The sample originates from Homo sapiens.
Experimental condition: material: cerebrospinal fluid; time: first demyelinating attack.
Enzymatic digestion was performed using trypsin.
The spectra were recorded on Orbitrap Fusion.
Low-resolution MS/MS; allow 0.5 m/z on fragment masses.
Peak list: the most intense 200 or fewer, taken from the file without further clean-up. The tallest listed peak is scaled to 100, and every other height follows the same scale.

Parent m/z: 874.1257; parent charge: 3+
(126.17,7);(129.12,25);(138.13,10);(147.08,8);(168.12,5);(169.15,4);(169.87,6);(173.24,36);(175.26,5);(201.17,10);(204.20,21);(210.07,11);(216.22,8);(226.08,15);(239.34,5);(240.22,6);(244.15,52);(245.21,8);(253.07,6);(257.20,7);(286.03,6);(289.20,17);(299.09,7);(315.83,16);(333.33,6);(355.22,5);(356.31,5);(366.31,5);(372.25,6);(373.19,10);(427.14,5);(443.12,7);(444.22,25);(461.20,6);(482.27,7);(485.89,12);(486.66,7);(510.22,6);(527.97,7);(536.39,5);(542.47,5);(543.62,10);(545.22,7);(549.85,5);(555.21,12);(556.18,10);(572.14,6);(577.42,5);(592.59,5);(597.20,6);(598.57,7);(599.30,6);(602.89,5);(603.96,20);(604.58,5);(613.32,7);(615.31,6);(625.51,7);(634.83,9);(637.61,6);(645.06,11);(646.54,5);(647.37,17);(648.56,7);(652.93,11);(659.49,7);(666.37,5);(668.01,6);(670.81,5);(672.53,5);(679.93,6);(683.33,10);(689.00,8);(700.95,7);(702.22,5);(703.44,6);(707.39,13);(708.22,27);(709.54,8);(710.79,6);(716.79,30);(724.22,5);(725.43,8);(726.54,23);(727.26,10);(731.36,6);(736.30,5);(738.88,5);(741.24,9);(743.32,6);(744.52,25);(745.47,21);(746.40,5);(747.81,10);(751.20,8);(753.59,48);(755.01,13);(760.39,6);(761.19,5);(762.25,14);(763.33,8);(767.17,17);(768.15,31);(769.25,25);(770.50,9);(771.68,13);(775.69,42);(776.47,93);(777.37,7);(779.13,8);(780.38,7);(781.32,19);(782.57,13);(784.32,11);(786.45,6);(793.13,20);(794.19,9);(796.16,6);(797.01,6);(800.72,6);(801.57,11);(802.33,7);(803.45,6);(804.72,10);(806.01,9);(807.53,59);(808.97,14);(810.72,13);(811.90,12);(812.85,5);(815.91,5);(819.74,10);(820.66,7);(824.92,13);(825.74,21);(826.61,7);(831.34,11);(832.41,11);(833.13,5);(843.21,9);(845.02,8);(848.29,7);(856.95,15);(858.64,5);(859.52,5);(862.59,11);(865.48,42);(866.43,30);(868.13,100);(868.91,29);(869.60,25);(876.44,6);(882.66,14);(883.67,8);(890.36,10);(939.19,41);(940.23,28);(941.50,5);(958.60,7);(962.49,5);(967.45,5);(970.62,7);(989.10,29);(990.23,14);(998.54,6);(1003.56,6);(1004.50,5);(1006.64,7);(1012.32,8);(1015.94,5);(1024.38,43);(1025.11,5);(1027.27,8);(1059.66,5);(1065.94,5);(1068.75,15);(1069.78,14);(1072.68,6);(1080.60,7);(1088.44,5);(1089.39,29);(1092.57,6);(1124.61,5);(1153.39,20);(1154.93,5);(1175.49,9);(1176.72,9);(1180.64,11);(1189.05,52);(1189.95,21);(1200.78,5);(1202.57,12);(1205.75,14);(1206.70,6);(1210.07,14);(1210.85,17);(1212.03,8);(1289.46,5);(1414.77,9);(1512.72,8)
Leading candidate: SLNEEAVKKDNSVHWERPQKPK selected as M+1
How sure: 60%
Alternatives: SLNEEAVKKDNSVHWERPQ(+0.98)KPK, probability 10%
Peak assignments for the leading candidate: 147.08 [y1]; 244.15 [y2]; 372.25 [y3]; 882.66 [y7]; 1068.75 [y8]; 1205.75 [y9]; 652.93 [y10(2+)]; 939.19 [y15(2+)]; 1024.38 [y17(2+)]; 683.33 [y17(3+)]; 1153.39 [y19(2+)]; 1210.07 [y20(2+)]; 807.53 [y20(3+)]; 845.02 [y21(3+)]; 201.17 [b2]; 444.22 [b4]; 743.32 [b7]; 1414.77 [b13]; 708.22 [b13(2+)]; 776.47 [b14(2+)]; 869.60 [b15(2+)]; 1012.32 [b17(2+)]; 1189.05 [b20(2+)]; 129.12 [y1-H2O]; 226.08 [y2-H2O]; 865.48 [y7-NH3]; 555.21 [b5-H2O]; 725.43 [b7-H2O]; 173.24 [a2]; 753.59 [y6 or y12(2+)]; 868.13 [precursor-H2O(3+)]; 883.67 [y7 isotope]; 1206.70 [y9 isotope]